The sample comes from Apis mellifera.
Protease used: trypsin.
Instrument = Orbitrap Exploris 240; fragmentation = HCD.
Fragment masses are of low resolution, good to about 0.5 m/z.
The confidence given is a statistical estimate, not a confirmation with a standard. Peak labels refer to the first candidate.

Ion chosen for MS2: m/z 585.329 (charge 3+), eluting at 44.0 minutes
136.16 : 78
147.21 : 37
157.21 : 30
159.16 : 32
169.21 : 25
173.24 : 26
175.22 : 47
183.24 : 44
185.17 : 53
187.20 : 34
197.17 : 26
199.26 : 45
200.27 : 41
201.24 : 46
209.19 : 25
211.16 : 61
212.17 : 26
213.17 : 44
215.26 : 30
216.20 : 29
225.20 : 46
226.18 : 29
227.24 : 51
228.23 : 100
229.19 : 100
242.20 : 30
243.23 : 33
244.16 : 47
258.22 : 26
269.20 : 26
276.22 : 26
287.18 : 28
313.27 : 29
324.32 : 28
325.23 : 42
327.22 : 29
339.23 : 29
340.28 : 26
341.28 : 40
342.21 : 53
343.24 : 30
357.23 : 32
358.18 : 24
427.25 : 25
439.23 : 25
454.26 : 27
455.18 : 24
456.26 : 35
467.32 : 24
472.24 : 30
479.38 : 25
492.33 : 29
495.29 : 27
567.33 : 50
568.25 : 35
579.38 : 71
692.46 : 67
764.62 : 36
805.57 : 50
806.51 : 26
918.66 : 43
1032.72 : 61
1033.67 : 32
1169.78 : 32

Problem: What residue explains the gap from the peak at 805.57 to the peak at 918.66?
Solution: A gap of 113.09 fits leucine or isoleucine (L/I), residue mass 113.08.

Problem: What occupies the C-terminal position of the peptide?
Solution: R (arginine).

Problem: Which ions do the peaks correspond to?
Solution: 175.22 [y(1)] | 492.33 [y(4)] | 579.38 [y(5)] | 692.46 [y(6)] | 805.57 [y(7)] | 918.66 [y(8)] | 1032.72 [y(9)] | 1169.78 [y(10)] | 228.23 [b(2)] | 157.21 [y(1)-H2O] | 211.16 [b(2)-NH3] | 567.33 [b(7)-H2O] | 287.18 [a(3)] | 806.51 [y(7) iso1] | 1033.67 [y(9) iso1]

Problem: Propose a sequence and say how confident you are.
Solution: VQSGAAAHNLLLSGIFR (confidence 0.99)

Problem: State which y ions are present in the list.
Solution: y1, y4, y5, y6, y7, y8, y9 and y10.